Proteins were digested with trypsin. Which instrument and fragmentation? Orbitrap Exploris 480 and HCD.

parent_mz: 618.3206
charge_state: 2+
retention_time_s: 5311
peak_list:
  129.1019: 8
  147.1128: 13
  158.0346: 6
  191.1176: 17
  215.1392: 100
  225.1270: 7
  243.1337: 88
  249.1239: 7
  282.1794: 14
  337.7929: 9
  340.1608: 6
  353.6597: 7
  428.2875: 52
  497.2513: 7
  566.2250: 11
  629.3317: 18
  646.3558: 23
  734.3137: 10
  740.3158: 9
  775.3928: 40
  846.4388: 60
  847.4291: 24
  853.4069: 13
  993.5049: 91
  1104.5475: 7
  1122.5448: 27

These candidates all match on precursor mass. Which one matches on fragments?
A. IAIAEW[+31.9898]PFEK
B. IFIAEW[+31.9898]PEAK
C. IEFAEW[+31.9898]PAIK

C, sequence IEFAEW[+31.9898]PAIK.

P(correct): 0.90
Fragment matches:
ion	m/z
a2	215.14
y8	993.50
b2	243.13
y7	846.44
y4	428.29
y6	775.39
y9	1122.54
y5	646.36
y5-NH3	629.33
internal PAI	282.18
y1	147.11
internal FAEW[+31.9898]	566.23
y1-H2O	129.10
y8++	497.25